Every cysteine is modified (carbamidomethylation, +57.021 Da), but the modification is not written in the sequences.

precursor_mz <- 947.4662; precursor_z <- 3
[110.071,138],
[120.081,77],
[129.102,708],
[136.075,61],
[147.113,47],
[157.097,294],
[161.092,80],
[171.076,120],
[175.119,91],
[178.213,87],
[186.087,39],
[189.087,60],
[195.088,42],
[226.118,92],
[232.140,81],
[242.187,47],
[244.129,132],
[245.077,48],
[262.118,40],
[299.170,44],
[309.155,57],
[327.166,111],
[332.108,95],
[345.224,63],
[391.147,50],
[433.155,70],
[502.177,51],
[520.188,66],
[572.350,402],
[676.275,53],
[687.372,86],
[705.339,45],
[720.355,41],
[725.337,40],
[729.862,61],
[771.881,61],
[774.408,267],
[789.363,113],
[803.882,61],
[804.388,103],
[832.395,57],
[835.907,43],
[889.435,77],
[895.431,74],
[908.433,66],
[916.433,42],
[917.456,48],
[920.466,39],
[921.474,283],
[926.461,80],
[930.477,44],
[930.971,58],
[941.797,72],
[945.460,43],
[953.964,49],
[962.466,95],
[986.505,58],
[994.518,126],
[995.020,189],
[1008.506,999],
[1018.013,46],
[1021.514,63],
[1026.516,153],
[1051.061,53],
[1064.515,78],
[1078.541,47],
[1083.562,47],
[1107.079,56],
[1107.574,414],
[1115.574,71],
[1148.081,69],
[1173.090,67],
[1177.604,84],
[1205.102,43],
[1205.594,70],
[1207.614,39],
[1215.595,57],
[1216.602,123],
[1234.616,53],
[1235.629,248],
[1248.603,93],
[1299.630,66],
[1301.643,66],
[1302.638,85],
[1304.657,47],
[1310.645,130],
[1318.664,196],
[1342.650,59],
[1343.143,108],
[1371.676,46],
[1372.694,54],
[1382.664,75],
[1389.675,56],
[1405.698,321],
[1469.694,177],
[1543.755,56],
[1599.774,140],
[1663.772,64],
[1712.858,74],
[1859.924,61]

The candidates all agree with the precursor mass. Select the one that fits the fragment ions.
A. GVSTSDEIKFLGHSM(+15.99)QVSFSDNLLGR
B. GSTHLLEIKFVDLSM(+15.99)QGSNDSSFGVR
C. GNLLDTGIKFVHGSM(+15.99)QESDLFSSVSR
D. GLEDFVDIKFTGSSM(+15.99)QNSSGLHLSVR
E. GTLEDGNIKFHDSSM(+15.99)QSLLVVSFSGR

A, peptide GVSTSDEIKFLGHSM(+15.99)QVSFSDNLLGR. Matched b and y ions: 29 for A, 3 for B, 1 for C, 3 for D and 2 for E.

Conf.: firm
Assigned peaks: imm. H at 110.07, imm. F at 120.08, a2 at 129.10, b2 at 157.10, int(ST-CO) at 161.09, int(ST-H2O) at 171.08, y1 at 175.12, int(ST) at 189.09, int(GH) at 195.09, b3-H2O at 226.12, y2 at 232.14, int(IK) at 242.19, b3 at 244.13, int(DE) at 245.08, b4-H2O at 327.17, int(SDE) at 332.11, y3 at 345.22, int(STSD) at 391.15, int(TSDE) at 433.16, y5 at 572.35, b7 at 676.28, y6 at 687.37, b14++ at 729.86, y14-CH4SO++ at 771.88, y7 at 774.41, b8 at 789.36, y14++ at 803.88, y14++ isotope at 804.39, y15++ at 832.40, y24+++ at 895.43, b17-NH3++ at 908.43, b9 at 917.46, y8 at 921.47, y17-CH4SO++ at 930.48, y17-CH4SO++ isotope at 930.97, precursor-NH3+++ at 941.80, y17-NH3++ at 953.96, y17++ at 962.47, y18-CH4SO++ at 994.52, y18-CH4SO++ isotope at 995.02, y9 at 1008.51, y18-NH3++ at 1018.01, y18++ at 1026.52, b10 at 1064.52, y10 at 1107.57, y21-CH4SO++ at 1173.09, b11 at 1177.60, y21++ at 1205.10, y21++ isotope at 1205.59, b12-H2O at 1216.60, b12 at 1234.62, y11 at 1235.63, y24-CH4SO++ at 1310.65, y12-CH4SO at 1318.66, y24++ at 1342.65, y24++ isotope at 1343.14, b13 at 1371.68, b13 isotope at 1372.69, y12 at 1382.66, y13-CH4SO at 1405.70, y13 at 1469.69, y15-CH4SO at 1599.77, y15 at 1663.77, y16-CH4SO at 1712.86, y17-CH4SO at 1859.92